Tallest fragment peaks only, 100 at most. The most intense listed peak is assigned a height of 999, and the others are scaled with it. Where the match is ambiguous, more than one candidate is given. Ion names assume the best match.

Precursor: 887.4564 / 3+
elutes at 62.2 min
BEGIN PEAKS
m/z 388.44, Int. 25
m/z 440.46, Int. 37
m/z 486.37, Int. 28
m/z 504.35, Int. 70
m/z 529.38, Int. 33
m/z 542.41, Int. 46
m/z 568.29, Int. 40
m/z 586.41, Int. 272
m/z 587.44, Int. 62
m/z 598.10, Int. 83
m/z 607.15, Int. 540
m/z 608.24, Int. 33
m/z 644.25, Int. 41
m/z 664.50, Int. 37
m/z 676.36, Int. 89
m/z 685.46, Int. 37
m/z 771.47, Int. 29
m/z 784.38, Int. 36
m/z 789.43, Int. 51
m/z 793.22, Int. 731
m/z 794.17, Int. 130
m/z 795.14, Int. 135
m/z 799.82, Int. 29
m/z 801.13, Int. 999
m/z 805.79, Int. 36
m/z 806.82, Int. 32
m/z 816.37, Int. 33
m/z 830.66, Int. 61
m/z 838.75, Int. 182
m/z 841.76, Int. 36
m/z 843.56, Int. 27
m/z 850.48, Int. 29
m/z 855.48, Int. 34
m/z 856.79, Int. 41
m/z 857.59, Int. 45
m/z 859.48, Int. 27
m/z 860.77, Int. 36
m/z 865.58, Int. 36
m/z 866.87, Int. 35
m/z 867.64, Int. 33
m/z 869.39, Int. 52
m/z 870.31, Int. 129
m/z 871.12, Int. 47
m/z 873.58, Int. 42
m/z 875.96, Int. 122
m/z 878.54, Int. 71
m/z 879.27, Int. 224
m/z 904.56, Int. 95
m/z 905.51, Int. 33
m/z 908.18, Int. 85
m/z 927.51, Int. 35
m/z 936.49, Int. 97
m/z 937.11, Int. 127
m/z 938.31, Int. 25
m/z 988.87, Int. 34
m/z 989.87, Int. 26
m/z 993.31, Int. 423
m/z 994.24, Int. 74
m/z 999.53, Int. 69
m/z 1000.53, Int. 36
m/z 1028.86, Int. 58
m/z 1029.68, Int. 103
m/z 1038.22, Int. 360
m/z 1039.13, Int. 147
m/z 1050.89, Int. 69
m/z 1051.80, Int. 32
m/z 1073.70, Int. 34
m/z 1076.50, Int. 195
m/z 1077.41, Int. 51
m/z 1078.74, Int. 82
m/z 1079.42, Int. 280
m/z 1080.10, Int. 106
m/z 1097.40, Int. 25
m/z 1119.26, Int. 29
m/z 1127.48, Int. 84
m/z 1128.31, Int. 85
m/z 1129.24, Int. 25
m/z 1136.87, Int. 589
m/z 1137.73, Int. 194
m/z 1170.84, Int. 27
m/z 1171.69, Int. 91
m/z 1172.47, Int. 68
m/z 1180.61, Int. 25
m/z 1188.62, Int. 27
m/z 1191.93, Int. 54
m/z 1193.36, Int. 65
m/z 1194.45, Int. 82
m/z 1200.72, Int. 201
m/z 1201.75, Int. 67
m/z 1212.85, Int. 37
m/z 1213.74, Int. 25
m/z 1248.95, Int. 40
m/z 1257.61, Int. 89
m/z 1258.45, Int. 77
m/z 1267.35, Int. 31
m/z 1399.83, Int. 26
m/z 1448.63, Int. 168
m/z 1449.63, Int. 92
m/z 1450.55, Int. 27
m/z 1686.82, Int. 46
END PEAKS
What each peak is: 388.44 (y3 +LQK) | 586.41 (y5 +PT) | 685.46 (y6 +V) | 1212.85 (y10) | 607.15 (y10++) | 793.22 (y14++) | 850.48 (y15++ +D) | 879.27 (y16++ +G) | 936.49 (y17++ +D) | 993.31 (y18++ +I) | 1079.42 (y20++ +GD) | 1136.87 (y21++ +D) | 1200.72 (y22++ +K) | 801.13 (y22+++) | 504.35 (b4) | 676.36 (b6 +GD) | 904.56 (b8 +ID) | 1076.50 (b10 +GD) | 1448.63 (b14) | 1038.22 (b19++) | 486.37 (b4-H2O) | 771.47 (b7-H2O) | 838.75 (y23+++ or b23+++) | 1128.31 (b21-H2O++ or y21-NH3++) | 1257.61 (b23++ or y23++) | 587.44 (y5 M+1) | 905.51 (b8 M+1) | 1077.41 (b10 M+1) | 1213.74 (y10 M+1) | 1449.63 (b14 M+1)
Likeliest peptide: FLKDGDIDGDGSLDERELVPTLQK
Confidence: secure, 99%
Lower-ranked matches: nothing close
Mods: none
Molecular formula: C115H186N30O42
Mass error: +5.0 ppm
Cleavages seen: 12 of 23
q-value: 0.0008

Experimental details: The sample originates from Magallana gigas. The sample: material: gill mitochondria. Digestion protease: trypsin. Fragmentation type: CID. Fragments were measured at unit resolution, so match them within 0.5 m/z.